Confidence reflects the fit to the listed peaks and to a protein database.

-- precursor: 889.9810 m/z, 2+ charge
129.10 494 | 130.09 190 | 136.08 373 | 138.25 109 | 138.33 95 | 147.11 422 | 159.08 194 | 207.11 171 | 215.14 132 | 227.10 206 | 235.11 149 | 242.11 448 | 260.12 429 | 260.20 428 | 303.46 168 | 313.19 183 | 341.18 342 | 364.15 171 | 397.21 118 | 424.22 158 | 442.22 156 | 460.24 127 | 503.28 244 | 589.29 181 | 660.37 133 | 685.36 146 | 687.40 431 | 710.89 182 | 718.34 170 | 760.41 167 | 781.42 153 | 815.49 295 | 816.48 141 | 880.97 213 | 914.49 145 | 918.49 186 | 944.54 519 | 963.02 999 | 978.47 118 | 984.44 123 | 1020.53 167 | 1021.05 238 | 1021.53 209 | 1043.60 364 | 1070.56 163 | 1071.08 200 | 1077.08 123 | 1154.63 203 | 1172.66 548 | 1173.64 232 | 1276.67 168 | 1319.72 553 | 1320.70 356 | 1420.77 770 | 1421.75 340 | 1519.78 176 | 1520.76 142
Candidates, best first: {"TGTVTFEVEKAINEIK": "very strong, 99%"}
Formula: C79H131N19O27; Calculated monoisotopic mass: 1777.9462 Da; Precursor error: +0.7 ppm; Matched intensity: 58%; Backbone bonds with an ion: 12 of 15; Protein's organism: Bacillus atrophaeus; Stretches of unproven order: T1-G2, A11-I12, N13-E14
Peak annotations: 147.11 y1, 260.20 y2, 503.28 y4, 687.40 y6, 815.49 y7, 944.54 y8, 1043.60 y9, 1172.66 y10, 1319.72 y11, 660.37 y11^2+, 1420.77 y12, 710.89 y12^2+, 760.41 y13^2+, 159.08 b2, 260.12 b3, 460.24 b5, 1276.67 b12, 1519.78 b14, 129.10 y1-H2O, 130.09 y1-NH3, 1154.63 y10-H2O, 242.11 b3-H2O, 341.18 b4-H2O, 442.22 b5-H2O, 589.29 b6-H2O, 718.34 b7-H2O, 880.97 parent-H2O^2+

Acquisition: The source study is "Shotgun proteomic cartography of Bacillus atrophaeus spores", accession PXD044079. Sample organism: Bacillus atrophaeus ATCC 9372. The sample: strain: ATCC 9372; material: spores; extract: SDS-PAGE single band, trypsin digest. The proteins were cleaved with trypsin. Instrument for these spectra: Q Exactive HF.